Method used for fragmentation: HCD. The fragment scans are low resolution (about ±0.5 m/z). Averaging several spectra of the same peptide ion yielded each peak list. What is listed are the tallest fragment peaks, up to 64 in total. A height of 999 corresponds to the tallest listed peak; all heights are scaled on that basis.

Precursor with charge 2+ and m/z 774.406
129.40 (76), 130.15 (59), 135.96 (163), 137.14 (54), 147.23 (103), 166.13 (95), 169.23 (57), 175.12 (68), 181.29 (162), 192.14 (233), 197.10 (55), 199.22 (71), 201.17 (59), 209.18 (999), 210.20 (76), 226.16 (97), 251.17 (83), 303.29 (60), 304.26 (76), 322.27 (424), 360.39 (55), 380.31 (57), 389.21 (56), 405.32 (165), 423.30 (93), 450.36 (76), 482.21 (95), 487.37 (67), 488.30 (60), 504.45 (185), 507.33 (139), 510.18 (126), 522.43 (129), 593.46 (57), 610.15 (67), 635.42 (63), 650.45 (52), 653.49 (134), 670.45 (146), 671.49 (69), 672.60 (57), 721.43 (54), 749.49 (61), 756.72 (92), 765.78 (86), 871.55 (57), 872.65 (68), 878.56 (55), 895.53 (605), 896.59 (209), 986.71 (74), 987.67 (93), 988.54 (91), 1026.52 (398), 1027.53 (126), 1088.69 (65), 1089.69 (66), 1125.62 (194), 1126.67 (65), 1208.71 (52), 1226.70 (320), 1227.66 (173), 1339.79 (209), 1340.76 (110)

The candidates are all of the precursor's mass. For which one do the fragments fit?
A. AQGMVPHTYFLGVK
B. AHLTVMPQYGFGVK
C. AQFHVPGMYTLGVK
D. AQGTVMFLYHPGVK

B - AHLTVMPQYGFGVK. b and y ions with a match: 4 for A, 16 for B, 2 for C and 2 for D.

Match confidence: confident
Peaks accounted for: b(2) 209.18, y(8) 895.53, b(3) 322.27, y(9) 1026.52, y(11) 1226.70, b(2)-NH3 192.14, y(8) iso1 896.59, y(12) 1339.79, y(10) 1125.62, b(5)-H2O 504.45, b(4)-H2O 405.32, a(2) 181.29, y(6) 670.45, y(5) 507.33, b(6) 653.49, b(5) 522.43, y(9) iso1 1027.53, y(12) iso1 1340.76, y(1) 147.23, b(4) 423.30, parent-H2O²⁺ 765.78, b(3)-H2O 304.26, y(4) 450.36, y(6) iso1 671.49, y(10) iso1 1126.67, b(6)-H2O 635.42, y(3) 303.29, y(1)-NH3 130.15, y(11)-H2O 1208.71